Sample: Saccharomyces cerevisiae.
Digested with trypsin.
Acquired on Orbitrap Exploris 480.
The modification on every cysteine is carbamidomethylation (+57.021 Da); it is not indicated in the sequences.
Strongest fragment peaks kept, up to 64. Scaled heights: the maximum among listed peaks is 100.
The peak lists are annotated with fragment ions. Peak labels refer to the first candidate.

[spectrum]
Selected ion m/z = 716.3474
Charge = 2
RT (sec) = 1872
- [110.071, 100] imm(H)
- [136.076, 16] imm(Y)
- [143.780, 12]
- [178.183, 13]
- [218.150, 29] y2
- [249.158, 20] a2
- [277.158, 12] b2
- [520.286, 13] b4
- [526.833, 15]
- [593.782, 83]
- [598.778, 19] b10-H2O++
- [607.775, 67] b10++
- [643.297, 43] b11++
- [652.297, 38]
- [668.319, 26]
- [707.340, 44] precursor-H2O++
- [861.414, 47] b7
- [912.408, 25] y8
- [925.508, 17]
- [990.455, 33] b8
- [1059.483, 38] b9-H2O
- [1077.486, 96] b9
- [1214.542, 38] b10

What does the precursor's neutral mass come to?
Neutral mass = 2 × (m/z − 1.00728) = 1430.680 Da.

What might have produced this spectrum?
YISRPEDESHAK
Estimated probability: 99%